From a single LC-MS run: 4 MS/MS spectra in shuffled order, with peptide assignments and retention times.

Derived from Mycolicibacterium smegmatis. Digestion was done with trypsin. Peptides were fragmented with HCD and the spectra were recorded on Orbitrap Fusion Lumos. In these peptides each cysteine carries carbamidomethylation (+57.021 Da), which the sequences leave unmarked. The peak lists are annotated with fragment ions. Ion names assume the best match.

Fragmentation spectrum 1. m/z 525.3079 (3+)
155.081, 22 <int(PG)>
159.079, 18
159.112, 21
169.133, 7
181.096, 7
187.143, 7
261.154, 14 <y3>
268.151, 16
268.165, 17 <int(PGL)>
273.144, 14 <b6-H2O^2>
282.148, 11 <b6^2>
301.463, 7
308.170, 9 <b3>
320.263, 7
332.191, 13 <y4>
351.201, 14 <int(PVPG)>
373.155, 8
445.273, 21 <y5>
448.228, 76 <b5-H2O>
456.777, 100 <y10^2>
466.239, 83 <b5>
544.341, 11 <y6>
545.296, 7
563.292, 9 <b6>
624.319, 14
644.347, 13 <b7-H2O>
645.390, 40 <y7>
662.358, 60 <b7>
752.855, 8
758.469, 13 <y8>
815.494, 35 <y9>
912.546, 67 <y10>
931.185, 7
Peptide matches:
1. HAVASPVPGLTVIAGGK (0.99)
Retention time: 37.7 min

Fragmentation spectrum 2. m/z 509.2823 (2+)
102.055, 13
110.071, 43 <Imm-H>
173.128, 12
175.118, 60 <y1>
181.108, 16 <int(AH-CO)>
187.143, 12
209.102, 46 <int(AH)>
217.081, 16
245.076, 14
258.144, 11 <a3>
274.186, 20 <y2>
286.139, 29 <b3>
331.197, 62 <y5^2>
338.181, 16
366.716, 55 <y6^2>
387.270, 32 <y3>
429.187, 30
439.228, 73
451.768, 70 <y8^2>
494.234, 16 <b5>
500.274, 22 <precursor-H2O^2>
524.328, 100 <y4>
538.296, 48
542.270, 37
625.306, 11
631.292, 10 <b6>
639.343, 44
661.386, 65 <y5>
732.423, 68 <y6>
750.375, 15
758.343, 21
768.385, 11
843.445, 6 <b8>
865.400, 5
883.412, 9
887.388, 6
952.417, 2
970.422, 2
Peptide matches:
1. DGIAHHLVR (0.99)
Retention time: 26.9 min

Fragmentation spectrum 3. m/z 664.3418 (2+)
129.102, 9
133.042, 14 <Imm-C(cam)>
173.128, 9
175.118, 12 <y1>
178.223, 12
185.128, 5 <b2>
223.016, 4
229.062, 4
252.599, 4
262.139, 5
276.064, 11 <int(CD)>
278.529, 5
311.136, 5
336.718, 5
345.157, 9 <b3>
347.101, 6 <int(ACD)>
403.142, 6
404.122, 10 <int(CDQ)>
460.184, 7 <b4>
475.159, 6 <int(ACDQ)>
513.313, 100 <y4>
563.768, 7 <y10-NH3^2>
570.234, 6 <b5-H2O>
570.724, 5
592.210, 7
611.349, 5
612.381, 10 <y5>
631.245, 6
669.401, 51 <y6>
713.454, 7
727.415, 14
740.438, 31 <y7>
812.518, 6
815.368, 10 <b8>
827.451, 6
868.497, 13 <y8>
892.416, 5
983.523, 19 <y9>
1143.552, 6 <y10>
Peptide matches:
1. LACDQAGVPLQR (0.99)
Retention time: 25.5 min

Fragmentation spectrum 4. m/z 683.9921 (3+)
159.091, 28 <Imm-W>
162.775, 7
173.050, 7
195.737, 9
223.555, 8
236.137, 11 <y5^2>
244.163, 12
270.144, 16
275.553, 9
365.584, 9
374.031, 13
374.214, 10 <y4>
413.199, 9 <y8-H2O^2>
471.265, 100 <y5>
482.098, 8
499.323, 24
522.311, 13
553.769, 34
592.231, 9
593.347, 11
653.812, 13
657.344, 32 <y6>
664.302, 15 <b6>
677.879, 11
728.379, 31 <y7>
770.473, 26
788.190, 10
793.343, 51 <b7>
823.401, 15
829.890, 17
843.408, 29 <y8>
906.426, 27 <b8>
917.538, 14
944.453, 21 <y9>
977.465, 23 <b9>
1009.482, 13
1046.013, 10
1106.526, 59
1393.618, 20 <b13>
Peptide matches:
1. RDAGYTELAETDAWPAAGR (0.99)
Retention time: 40.1 min